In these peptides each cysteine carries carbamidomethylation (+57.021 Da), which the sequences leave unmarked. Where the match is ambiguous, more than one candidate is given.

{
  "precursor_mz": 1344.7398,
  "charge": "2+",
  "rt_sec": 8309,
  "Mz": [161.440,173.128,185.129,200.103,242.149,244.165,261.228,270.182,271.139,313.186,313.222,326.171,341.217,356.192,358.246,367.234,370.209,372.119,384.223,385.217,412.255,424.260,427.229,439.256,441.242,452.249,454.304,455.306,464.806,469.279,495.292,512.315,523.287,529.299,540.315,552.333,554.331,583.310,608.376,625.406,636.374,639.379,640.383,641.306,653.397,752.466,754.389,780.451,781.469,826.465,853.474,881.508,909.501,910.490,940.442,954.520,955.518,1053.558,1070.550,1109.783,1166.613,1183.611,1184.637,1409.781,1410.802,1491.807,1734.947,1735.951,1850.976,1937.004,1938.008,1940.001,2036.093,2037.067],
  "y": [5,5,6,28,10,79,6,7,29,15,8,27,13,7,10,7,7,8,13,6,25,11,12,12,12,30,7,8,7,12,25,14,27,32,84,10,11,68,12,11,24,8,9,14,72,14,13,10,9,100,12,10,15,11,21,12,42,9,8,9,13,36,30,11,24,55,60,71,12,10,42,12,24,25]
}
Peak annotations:
y2+ +PK	244.165
y5+ +GLD	529.299
y8+ +PTV	826.465
y9+ +E	955.518
y10+ +D	1070.550
y11+ +L	1183.611
y13+ +LI	1409.781
y16+ +PEV	1734.947
y18+ +SD	1937.004
y19+ +V	2036.093
b3+ +VGI	270.182
b4+ +A	341.217
b5+ +Q	469.279
b6+ +A	540.315
b7+ +I	653.397
b8+ +V	752.466
b10+ +SD	954.520
y11-NH3+	1166.613
y14-NH3+	1491.807
b5-NH3+	452.249
b6-NH3+	523.287
b7-NH3+	636.374
a4+	313.222
a6+	512.315
a7+	625.406
internal-IA	185.129
internal-AQ	200.103
internal-GIA	242.149
internal-AQA	271.139
internal-IAQ	313.186
internal-PEV	326.171
internal-GIAQ	370.209
internal-IAQA	384.223
internal-QAIV	412.255
internal-PEVL	439.256
internal-PTVGLD	583.310
y16+ iso1	1735.951
Assignment: VGIAQAIVSDPEVLILDEPTVGLDPK (prob. 99%)
Modifications: none
Monoisotopic mass: 2687.4633 Da
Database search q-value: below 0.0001
Observed mass: 2687.465 Da
Residues whose order the peaks leave open: V1-I3, S9-D10, P11-V13, P19-V21, G22-D24, P25-K26

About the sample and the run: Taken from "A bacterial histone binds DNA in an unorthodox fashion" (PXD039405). The sample: organism: Bdellovibrio bacteriovorus; material: cells; extract: whole cell extract; method: Q Exactive, HCD, 120 min gradient. The proteins were cleaved with trypsin. Fragmentation by HCD.